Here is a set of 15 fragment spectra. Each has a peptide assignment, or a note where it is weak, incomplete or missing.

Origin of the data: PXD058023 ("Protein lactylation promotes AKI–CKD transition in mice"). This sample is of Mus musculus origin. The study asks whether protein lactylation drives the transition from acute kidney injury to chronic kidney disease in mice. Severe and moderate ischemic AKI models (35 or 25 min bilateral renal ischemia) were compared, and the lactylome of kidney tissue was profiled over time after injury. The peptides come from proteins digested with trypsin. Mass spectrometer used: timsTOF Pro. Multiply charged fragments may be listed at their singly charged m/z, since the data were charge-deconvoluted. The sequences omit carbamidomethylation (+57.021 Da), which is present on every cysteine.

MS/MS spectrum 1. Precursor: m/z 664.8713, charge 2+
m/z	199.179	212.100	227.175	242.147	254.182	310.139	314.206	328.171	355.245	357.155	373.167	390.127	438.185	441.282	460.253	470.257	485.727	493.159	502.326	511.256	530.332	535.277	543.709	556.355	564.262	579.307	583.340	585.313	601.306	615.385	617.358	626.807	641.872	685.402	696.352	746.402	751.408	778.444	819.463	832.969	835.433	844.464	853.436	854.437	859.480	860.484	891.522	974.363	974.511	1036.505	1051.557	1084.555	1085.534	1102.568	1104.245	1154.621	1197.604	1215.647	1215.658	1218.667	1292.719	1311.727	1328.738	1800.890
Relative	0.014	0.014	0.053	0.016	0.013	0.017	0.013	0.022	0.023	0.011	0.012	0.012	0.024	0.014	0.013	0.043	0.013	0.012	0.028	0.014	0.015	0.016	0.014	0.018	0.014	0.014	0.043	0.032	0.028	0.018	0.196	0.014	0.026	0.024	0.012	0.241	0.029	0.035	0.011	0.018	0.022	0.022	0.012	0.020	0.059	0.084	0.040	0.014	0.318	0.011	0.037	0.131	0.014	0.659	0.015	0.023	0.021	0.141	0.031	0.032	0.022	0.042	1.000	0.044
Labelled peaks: y3 (502.326), y4 (617.358), y5 (746.402), y6 (859.480), y7 (974.511), y8 (1102.568), y9 (1215.658), b2 (227.175), b4 (470.257), b5 (583.340), b9 (1154.621), y8-H2O (1084.555), y8-NH3 (1085.534), a2 (199.179), precursor (1328.738), int(LQ) (242.147)
Candidate: ILQDLEDK[hydroxyisobutyryl]IR
Confidence in the match: 90%
Error: -5.0 ppm | Intensity explained: 71% | Protein's organism: Mus musculus

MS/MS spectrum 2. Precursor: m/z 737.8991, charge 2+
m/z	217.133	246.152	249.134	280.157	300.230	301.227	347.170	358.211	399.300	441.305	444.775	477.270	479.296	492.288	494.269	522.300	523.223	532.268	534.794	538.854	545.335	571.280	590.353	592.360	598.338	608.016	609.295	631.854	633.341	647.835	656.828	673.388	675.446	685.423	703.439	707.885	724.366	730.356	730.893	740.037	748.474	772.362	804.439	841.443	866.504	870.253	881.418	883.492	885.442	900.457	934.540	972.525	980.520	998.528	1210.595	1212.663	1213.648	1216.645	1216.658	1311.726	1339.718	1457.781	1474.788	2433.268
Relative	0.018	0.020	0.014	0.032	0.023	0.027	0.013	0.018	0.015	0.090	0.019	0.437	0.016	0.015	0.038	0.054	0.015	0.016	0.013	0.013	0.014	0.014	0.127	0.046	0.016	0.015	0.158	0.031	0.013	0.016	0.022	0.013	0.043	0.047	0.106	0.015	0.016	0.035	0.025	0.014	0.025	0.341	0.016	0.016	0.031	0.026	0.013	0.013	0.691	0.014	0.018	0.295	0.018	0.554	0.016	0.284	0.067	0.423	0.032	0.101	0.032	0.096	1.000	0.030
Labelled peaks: y2 (246.152), y4 (494.269), y5 (609.295), y6 (772.362), y7 (885.442), y8 (998.528), y9 (1212.663), y10 (1311.726), b3 (477.270), b4 (590.353), b5 (703.439), b6 (866.504), y8-H2O (980.520), b5-H2O (685.423), a5 (675.446), precursor (1474.788), int(K[hydroxyisobutyryl]IL) (441.305)
Candidate: YVK[hydroxyisobutyryl]ILYDFTAR
Confidence in the match: 90%
Error: -2.1 ppm | Intensity explained: 70% | Protein's organism: Mus musculus

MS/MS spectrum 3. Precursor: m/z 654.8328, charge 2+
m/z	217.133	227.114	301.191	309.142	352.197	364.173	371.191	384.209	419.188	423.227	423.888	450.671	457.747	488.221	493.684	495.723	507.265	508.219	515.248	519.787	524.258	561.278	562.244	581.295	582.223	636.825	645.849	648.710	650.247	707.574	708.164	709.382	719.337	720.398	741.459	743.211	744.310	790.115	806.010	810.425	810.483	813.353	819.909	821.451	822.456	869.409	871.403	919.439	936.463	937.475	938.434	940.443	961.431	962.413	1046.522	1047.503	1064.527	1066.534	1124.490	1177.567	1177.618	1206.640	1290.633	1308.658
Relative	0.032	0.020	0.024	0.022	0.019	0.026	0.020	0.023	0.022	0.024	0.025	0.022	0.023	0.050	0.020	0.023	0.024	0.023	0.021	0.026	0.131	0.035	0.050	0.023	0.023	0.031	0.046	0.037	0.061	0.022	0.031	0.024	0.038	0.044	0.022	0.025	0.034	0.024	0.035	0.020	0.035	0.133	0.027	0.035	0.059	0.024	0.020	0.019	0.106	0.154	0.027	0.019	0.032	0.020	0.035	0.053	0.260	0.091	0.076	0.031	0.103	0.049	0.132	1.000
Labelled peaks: y5 (720.398), y6 (821.451), y7 (936.463), y8 (1064.527), y9 (1177.618), b4 (488.221), y7-NH3 (919.439), y8-H2O (1046.522), y8-NH3 (1047.503), y8-NH3 2+ (524.258), a2 (217.133), precursor (1308.658)
Candidate: MLQDTK[hydroxyisobutyryl]DIMK
Confidence in the match: 65%
Close rivals: MLQDTKDIMK[hydroxyisobutyryl] (confidence 25%)
Localization is not certain.
Protein's organism: Mus musculus

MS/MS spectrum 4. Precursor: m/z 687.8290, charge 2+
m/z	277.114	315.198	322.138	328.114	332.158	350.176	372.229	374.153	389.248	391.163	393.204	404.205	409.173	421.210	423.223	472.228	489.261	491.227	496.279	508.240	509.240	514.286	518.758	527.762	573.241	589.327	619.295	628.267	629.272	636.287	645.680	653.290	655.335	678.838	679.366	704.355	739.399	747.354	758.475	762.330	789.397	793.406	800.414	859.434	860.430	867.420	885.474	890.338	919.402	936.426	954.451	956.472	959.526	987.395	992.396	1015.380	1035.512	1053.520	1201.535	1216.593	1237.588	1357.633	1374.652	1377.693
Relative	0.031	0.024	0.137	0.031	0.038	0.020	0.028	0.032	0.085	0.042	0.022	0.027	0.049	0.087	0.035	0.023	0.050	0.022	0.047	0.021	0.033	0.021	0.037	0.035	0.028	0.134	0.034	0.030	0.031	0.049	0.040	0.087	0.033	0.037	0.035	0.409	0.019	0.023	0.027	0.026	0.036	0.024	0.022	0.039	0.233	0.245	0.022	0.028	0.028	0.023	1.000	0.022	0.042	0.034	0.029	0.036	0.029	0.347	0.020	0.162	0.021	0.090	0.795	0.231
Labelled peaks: y2 (389.248), y4 (589.327), y5 (704.355), y6 (867.420), y7 (954.451), y8 (1053.520), y9 (1216.593), b3 (322.138), b4 (421.210), b5 (508.240), y2-NH3 (372.229), y8-H2O (1035.512), b6-H2O (653.290), precursor (1374.652)
Candidate: SAYVSYDAEK[hydroxyisobutyryl]R
Confidence in the match: 90%
Error: -2.1 ppm | Intensity explained: 64% | Protein's organism: Mus musculus

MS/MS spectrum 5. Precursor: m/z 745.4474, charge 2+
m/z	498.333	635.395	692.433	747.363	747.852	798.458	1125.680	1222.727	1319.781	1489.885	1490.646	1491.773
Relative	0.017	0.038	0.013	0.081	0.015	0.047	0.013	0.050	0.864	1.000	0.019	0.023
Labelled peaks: y4 (498.333), y5 (635.395), y6 (798.458), y8 (1125.680), y9 (1222.727), y10 (1319.781), b6 (692.433), precursor (1489.885)
Candidate: GLPPLK[hydroxyisobutyryl]YHLLPR
Confidence in the match: 85%
Error: -1.0 ppm | Intensity explained: 94% | Protein's organism: Mus musculus

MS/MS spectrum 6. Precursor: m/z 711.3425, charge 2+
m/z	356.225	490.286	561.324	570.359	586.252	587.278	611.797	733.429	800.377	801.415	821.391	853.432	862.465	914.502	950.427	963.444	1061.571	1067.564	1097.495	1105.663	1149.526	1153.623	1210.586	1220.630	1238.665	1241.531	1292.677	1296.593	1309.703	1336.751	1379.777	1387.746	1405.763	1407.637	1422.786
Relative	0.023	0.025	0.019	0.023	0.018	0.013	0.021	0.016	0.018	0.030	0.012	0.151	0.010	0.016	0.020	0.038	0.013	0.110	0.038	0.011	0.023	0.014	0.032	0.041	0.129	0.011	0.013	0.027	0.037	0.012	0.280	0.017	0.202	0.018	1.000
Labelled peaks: y5 (587.278), y6 (801.415), y7 (914.502), y8 (1061.571)
Candidate: AECFIK[hydroxyisobutyryl]EGEPR
Confidence in the match: 40%

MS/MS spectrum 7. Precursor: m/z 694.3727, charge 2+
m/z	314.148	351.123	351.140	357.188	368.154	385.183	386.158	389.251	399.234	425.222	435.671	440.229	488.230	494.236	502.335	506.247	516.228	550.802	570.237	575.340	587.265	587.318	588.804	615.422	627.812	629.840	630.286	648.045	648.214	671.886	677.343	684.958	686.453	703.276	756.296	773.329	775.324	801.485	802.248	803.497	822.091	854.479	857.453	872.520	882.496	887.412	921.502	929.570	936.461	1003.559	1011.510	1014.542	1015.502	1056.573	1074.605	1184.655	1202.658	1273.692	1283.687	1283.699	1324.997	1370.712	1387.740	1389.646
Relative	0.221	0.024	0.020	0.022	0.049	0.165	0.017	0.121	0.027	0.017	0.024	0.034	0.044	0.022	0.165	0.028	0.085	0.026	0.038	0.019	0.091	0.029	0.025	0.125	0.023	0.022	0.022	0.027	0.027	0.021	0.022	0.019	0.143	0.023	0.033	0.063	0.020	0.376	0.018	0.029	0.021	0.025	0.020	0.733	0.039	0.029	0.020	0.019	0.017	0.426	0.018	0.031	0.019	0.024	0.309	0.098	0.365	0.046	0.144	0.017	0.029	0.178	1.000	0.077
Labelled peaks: y2 (389.251), y3 (502.335), y4 (615.422), y5 (686.453), y6 (801.485), y7 (872.520), y8 (1003.559), y9 (1074.605), y10 (1202.658), y11 (1273.692), b3 (314.148), b4 (385.183), b5 (516.228), b6 (587.265), b8 (773.329), y9-H2O (1056.573), y10-H2O (1184.655), b4-NH3 (368.154), b6-NH3 (570.237), b8-NH3 (756.296), a4 (357.188), a5 (488.230), precursor (1387.740)
Candidate: NAQAMADALLK[hydroxyisobutyryl]R
Confidence in the match: 90%
Error: +1.4 ppm | Intensity explained: 79% | Protein's organism: Mus musculus

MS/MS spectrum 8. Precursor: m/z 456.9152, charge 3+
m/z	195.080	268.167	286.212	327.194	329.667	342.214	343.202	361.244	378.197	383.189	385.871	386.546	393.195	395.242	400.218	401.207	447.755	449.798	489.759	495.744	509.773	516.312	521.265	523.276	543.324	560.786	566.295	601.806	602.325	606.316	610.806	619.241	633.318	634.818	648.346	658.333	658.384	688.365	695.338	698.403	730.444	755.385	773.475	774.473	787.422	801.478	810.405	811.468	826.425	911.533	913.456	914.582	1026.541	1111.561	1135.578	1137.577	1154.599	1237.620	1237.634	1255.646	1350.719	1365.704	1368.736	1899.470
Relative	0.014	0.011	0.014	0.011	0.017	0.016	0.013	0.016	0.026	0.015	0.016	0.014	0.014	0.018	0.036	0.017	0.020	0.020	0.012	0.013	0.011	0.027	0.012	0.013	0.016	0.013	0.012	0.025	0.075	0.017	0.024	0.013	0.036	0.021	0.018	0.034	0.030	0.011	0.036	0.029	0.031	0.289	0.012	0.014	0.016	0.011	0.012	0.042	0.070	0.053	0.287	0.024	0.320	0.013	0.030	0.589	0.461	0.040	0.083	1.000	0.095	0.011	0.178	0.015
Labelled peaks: y2 (361.244), y4 (658.333), y4 2+ (329.667), y5 (755.385), y5 2+ (378.197), y6 (826.425), y7 (913.456), y8 (1026.541), y9 (1154.599), y10 (1255.646), y9-NH3 (1137.577), y10-H2O (1237.634), b9-H2O 2+ (495.744), precursor (1368.736), int(QLSA) (400.218)
Candidate: ITQLSAPHCK[hydroxyisobutyryl]K
Confidence in the match: 85%
Error: +0.5 ppm | Intensity explained: 76% | Protein's organism: Mus musculus

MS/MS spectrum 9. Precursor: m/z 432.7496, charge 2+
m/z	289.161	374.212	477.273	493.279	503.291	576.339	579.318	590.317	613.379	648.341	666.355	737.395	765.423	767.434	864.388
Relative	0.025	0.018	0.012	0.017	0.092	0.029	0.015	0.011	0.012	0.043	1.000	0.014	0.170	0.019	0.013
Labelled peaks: y3 (289.161), y4 (503.291), y5 (666.355), y6 (765.423), b4 (576.339), int(VYK[hydroxyisobutyryl]) (477.273)
Candidate: VVYK[hydroxyisobutyryl]GGR
Confidence in the match: 90%
Error: -2.1 ppm | Intensity explained: 89% | Protein's organism: Mus musculus

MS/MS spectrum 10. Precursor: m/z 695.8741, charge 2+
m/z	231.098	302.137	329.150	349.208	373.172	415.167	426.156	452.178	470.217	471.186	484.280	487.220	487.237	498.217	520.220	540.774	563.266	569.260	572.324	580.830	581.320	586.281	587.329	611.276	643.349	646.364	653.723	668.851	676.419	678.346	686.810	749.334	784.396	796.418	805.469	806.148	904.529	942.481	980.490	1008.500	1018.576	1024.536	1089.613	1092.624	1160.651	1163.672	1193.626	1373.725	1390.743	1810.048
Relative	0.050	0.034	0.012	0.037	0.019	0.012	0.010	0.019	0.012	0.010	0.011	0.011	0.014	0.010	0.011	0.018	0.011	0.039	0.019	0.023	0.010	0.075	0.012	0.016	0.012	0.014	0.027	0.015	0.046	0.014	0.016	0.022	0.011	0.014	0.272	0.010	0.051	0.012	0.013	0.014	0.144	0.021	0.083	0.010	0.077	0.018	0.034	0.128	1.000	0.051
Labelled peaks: y3 (349.208), y5 (676.419), y6 (805.469), y7 (904.529), y8 (1018.576), y9 (1089.613), y10 (1160.651), y10 2+ (580.830), b2 (231.098), b3 (302.137), b4 (373.172), b5 (487.220), b6 (586.281), y10-NH3 2+ (572.324), b6-NH3 (569.260), b9-H2O (1024.536), precursor (1390.743)
Candidate: TEAANVEK[hydroxyisobutyryl]ITTK
Confidence in the match: 90%
Error: -1.1 ppm | Intensity explained: 76% | Protein's organism: Mus musculus

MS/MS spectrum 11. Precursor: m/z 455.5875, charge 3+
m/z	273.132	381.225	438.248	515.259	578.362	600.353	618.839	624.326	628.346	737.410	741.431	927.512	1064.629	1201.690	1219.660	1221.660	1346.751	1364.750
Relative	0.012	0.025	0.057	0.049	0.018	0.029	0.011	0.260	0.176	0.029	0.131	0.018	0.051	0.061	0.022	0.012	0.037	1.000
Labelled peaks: y3 (381.225), y4 (438.248), y5 (624.326), y6 (737.410), y8 (1064.629), y9 (1201.690), b3 (515.259), b4 (628.346), b5 (741.431), b6 (927.512), a2 (273.132), a4 (600.353), precursor (1364.750)
Candidate: YHK[hydroxyisobutyryl]LIWGPHK
Confidence in the match: 90%
Error: +0.4 ppm | Intensity explained: 95% | Protein's organism: Mus musculus

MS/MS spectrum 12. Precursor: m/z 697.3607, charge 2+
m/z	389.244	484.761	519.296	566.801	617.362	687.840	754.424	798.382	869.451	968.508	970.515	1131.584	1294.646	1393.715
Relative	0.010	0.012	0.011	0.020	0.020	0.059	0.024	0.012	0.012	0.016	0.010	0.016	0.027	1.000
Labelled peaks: y4 (617.362), y5 (754.424), y6 (869.451), y7 (968.508), y7 2+ (484.761), y8 (1131.584), y9 (1294.646), precursor (1393.715)
Candidate: VYYVDHVEK[hydroxyisobutyryl]R
Confidence in the match: 40%

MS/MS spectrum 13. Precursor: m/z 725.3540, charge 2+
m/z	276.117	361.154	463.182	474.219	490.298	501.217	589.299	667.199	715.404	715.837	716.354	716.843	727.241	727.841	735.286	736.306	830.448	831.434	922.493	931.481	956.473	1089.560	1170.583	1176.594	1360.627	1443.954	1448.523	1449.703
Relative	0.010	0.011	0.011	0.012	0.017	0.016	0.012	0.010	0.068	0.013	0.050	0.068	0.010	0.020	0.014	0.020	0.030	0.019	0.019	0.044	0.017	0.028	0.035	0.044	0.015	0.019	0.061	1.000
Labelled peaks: y3 (490.298), y5 (715.404), y6 (830.448), y7 (931.481), y9 (1089.560), y10 (1176.594), b3 (361.154), b7 (735.286), b5-H2O (501.217), precursor-H2O 2+ (716.354), precursor-NH3 2+ (716.843), precursor (1449.703)
Candidate: CLSSATDPQTK[hydroxyisobutyryl]R
Confidence in the match: 90%
Error: +0.3 ppm | Intensity explained: 82% | Protein's organism: Mus musculus

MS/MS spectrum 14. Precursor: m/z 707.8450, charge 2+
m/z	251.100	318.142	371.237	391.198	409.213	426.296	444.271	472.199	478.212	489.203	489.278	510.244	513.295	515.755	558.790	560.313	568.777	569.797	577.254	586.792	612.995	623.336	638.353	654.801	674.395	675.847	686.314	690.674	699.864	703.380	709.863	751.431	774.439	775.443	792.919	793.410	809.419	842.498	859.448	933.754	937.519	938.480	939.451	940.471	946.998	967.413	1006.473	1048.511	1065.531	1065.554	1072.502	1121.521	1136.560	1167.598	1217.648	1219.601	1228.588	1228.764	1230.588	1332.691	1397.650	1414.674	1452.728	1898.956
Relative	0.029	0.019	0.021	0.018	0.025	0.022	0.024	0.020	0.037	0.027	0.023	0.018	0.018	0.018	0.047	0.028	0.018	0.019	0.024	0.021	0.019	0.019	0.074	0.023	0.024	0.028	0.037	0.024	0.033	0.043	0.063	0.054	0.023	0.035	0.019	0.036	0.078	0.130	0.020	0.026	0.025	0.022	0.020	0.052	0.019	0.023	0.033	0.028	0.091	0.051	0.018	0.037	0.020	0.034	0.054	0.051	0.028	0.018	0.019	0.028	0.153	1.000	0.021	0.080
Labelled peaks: y3 (409.213), y4 (623.336), y5 (809.419), y7 (1065.531), y8 (1228.588), b3 (478.212), b6 (1006.473), b7 (1121.521), y3-H2O (391.198), y7-NH3 (1048.511), precursor (1414.674)
Candidate: WYQQWK[hydroxyisobutyryl]DFK
Confidence in the match: 40%

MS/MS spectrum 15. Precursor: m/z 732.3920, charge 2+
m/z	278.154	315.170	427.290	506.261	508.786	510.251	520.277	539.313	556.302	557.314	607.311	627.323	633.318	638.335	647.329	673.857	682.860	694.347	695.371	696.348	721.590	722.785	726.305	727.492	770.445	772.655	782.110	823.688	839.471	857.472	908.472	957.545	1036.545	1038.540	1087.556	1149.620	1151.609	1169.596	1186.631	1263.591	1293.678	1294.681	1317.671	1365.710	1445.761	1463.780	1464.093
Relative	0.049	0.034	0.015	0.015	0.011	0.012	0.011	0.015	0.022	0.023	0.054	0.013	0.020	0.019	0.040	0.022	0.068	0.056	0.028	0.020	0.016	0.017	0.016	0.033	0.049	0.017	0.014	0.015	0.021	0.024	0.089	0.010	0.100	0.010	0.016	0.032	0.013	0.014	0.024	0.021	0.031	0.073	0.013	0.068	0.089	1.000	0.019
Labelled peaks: y2 (278.154), y4 (506.261), y5 (607.311), y6 (694.347), y7 (908.472), y8 (1036.545), y9 (1149.620), y11 (1293.678), y11 2+ (647.329), y12 2+ (682.860), b4 (315.170), b6 (556.302), b7 (770.445), b8 (857.472), b10 (1087.556), b11 (1186.631), b12 (1317.671), y8-NH3 2+ (510.251), y11-H2O 2+ (638.335), y12-H2O 2+ (673.857), b8-H2O (839.471), b11-NH3 (1169.596), precursor (1463.780)
Candidate: VAGSLQK[hydroxyisobutyryl]STEVMK
Confidence in the match: 90%
Error: -0.5 ppm | Intensity explained: 75% | Protein's organism: Mus musculus